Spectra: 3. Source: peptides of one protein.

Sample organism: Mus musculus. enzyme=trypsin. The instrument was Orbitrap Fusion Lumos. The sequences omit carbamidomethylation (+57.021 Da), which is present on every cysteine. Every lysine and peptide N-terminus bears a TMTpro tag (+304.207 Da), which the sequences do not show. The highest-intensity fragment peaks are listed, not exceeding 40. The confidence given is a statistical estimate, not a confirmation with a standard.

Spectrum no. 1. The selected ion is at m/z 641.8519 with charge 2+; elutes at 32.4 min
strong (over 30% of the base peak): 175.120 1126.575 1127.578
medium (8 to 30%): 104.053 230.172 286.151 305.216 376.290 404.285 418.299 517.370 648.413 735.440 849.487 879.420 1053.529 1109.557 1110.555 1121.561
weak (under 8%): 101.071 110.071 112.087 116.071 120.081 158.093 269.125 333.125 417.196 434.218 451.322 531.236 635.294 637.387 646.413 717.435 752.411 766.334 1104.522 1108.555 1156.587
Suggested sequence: VLMSNMQR
Confidence: 0.99
Assignments: 175.120 y1 +R; 434.218 y3 +MQ; 635.294 y5 +SN; 766.334 y6 +M; 879.420 y7 +L; 404.285 b1 +V; 517.370 b2 +L; 648.413 b3 +M; 735.440 b4 +S; 849.487 b5 +N; 158.093 y1-NH3; 286.151 y2-NH3; 417.196 y3-NH3; 531.236 y4-NH3; 717.435 b4-H2O; 376.290 a1; 333.125 internal-MSN; 101.071 Imm-Q; 104.053 Imm-M; 112.087 Imm-R-NH3; 305.216 tag ion

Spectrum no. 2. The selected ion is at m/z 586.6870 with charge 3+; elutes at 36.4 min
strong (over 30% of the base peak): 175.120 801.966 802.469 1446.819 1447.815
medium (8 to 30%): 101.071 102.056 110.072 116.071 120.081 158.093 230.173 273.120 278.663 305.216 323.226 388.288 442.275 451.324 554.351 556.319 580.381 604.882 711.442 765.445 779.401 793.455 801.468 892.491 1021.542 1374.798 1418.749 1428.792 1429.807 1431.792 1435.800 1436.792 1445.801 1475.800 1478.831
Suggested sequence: KELQTFIDR
Confidence: 0.99
Assignments: 175.120 y1 +R; 779.401 y6; 892.491 y7 +L; 1021.542 y8 +E; 554.351 b4++; 604.882 b5++ +T; 158.093 y1-NH3; 273.120 y2-NH3; 101.071 Imm-Q; 102.056 Imm-E; 120.081 Imm-F; 305.216 tag ion

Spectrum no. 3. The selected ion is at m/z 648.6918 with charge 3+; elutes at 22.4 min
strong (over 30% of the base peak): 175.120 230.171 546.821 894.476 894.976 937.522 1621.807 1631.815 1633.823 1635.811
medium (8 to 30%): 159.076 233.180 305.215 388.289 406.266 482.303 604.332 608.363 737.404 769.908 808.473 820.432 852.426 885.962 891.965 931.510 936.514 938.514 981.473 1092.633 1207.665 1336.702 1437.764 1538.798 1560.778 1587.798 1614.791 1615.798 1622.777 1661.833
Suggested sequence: TTTEDENEKLR
Confidence: 0.99
Assignments: 175.120 y1 +R; 482.303 y5++; 1092.633 y6 +E; 546.821 y6++; 1207.665 y7 +D; 604.332 y7++; 1336.702 y8 +E; 1437.764 y9 +T; 1538.798 y10 +T; 769.908 y10++; 406.266 b1 +T; 608.363 b3 +TT; 737.404 b4 +E; 852.426 b5 +D; 981.473 b6 +E; 820.432 b9-NH3++; 305.215 tag ion

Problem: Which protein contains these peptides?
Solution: Microtubule cross-linking factor 3 (Mtcl3, Q6NZL0).

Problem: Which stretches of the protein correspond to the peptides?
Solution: TTTEDENEKLR (461-471), VLMSNMQR (726-733), KELQTFIDR (881-889).

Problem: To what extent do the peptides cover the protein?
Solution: Sequence coverage: 28/945 residues, 3%.